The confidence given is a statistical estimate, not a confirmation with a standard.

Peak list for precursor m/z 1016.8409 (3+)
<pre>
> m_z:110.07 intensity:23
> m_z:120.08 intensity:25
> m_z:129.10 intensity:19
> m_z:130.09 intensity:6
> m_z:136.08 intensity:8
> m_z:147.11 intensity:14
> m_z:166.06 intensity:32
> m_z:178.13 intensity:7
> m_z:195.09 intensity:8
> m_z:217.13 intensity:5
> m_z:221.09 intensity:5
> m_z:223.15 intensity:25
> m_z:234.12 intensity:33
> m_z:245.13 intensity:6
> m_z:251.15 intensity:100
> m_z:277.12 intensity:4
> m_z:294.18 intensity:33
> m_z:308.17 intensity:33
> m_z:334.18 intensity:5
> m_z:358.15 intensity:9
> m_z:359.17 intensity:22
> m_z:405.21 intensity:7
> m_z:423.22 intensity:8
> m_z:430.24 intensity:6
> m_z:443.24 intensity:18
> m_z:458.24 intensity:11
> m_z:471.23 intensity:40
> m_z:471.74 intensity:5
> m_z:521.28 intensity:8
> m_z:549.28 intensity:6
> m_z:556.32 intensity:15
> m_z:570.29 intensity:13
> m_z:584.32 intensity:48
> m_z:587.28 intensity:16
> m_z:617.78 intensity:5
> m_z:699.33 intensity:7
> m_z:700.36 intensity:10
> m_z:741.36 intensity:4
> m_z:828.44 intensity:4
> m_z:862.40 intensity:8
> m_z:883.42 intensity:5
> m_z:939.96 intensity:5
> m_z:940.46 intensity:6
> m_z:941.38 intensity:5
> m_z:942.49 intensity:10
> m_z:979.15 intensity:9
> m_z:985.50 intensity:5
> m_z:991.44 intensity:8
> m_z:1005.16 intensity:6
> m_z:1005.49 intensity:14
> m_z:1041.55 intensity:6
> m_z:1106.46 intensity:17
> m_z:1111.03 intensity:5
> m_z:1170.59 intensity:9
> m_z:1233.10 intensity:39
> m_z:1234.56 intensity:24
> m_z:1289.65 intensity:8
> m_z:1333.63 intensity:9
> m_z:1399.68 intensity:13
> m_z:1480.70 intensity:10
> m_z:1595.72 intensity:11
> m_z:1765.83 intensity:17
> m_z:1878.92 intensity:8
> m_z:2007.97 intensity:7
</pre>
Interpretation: LHGYLPFNVELGLDFVKDEYEFEFK 0.99
PTMs: none; Molecular formula: C147H206N30O41; Calculated monoisotopic mass: 3047.4957 Da; Error: +1.7 ppm; Neutral mass: 3047.501 Da; Stretches of unproven order: L1-H2, P6-F7, G12-L13
Assigned peaks: 147.11 is y1 | 294.18 is y2 | 423.22 is y3 | 570.29 is y4 | 699.33 is y5 | 862.40 is y6 | 991.44 is y7 | 1106.46 is y8 | 1234.56 is y9 | 617.78 is y9^2+ | 1333.63 is y10 | 1480.70 is y11 | 1595.72 is y12 | 1765.83 is y14 | 883.42 is y14^2+ | 1878.92 is y15 | 939.96 is y15^2+ | 1111.03 is y18^2+ | 1233.10 is y20^2+ | 1289.65 is y21^2+ | 1399.68 is y23^2+ | 251.15 is b2 | 308.17 is b3 | 471.23 is b4 | 584.32 is b5 | 828.44 is b7 | 471.74 is b8^2+ | 1041.55 is b9 | 521.28 is b9^2+ | 1170.59 is b10 | 129.10 is y1-H2O | 130.09 is y1-NH3 | 405.21 is y3-H2O | 223.15 is a2 | 443.24 is a4 | 556.32 is a5 | 195.09 is internal-HG | 217.13 is internal-PF-CO | 221.09 is internal-GY | 245.13 is internal-PF | 277.12 is internal-EF | 334.18 is internal-GYL | 358.15 is internal-HGY | 359.17 is internal-PFN | 458.24 is internal-PFNV | 587.28 is internal-PFNVE | 700.36 is internal-PFNVEL | 110.07 is imm H | 120.08 is imm F | 136.08 is imm Y | 940.46 is y15^2+ isotope

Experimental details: Organism of origin: Aedes aegypti aegypti. Experimental condition: material: eggshell from mature ovarian follicles; extract: 6 M guanidine hydrochloride extraction, gel band; time: 4 days after blood meal. Protease used: trypsin. Instrument | Q Exactive Plus.